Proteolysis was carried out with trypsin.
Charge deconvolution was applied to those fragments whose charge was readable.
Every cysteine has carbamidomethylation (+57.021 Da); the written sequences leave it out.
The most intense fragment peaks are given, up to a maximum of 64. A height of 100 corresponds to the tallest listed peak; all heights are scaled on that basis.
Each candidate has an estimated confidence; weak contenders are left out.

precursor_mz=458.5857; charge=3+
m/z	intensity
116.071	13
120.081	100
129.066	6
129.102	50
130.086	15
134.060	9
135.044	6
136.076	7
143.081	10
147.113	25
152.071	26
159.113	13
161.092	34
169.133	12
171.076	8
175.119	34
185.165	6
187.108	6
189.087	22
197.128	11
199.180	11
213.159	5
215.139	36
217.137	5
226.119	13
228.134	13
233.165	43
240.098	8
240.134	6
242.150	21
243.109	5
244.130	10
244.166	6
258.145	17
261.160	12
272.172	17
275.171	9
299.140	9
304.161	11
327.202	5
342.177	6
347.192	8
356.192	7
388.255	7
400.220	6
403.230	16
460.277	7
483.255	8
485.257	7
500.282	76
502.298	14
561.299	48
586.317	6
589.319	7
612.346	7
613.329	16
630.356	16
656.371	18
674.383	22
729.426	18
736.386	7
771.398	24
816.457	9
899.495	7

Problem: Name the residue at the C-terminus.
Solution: R = arginine.

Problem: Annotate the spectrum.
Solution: 120.081 is Imm-F; 175.119 is y(1); 233.165 is a(2); 261.160 is b(2); 304.161 is y(2); 400.220 is internal-KDGV; 403.230 is y(3); 483.255 is y(4)-NH3; 500.282 is y(4); 656.371 is y(6); 771.398 is y(7); 899.495 is y(8)

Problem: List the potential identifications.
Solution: FIVDKDGVPVER (99%)

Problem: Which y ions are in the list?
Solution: y1, y2, y3, y4, y6, y7 and y8.

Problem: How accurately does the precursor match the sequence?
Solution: By calculation the m/z is 458.5856, which means an error of +0.1 ppm.

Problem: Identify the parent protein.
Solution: Glutathione peroxidase (SFRICE_008871, A0A2H1X308, Spodoptera frugiperda), residues 194 to 205; the same sequence is also encoded elsewhere (other genes: 2).